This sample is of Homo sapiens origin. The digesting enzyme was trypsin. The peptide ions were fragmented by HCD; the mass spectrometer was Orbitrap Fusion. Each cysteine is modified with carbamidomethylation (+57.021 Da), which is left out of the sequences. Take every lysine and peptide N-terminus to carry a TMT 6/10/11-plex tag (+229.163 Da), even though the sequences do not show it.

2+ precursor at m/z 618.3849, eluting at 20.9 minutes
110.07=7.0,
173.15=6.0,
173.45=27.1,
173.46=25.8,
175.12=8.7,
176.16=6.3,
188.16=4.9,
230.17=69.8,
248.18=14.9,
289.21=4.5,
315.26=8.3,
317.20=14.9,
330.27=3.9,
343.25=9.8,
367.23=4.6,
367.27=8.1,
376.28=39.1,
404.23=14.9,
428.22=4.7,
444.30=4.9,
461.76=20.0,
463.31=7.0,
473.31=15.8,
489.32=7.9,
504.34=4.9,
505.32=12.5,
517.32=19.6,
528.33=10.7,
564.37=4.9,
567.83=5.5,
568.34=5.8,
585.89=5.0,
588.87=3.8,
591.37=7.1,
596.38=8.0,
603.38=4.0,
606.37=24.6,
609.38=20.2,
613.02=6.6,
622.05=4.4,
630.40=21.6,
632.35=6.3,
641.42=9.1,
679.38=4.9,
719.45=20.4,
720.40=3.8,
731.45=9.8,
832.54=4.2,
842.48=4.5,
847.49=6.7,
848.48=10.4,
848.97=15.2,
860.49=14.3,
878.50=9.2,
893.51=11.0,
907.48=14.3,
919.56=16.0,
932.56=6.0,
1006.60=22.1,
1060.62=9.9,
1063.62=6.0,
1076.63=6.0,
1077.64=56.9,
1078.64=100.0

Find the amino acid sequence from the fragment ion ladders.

The uncharged mass of the precursor at m/z 618.3849 (2+) is 1234.755 Da.

y ladder, starting at 19.018 for water plus a proton, read from the C-terminus:
y1 376.28: +357.26 = K(+229.16)
y2 505.32: +129.04 = E
y3 606.37: +101.05 = T
y4 719.45: +113.08 = L/I
y6 919.56: +200.11 = a gap that may be L/I + S, or T + V (this step gives no order)
Spacing between the final y ion and MH+: 316.20 = S with the terminal +229.16

In the b series, reading runs from the N-terminus and begins at a proton (1.007):
b1 317.20: +316.19 = S with the terminal +229.16
b2 404.23: +87.03 = S
b3 517.32: +113.09 = L/I
b4 630.40: +113.08 = L/I
b5 731.45: +101.05 = T
b6 860.49: +129.04 = E
Step from the final b ion to the whole peptide (MH+ - H2O): 357.26 = K(+229.16)

Answer: the peptide is SSLLTEK, with calculated mass 1234.754 Da. Note that the steps do not separate L from I.

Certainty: confident
Peak assignments:
cleaved tag	230.17
a1	289.21
b1	317.20
y1	376.28
b2	404.23
a3	489.32
y2	505.32
b3	517.32
y3	606.37
parent-H2O^2+	609.38
b4	630.40
y4	719.45
b5	731.45
b6-H2O	842.48
b6	860.49
y6	919.56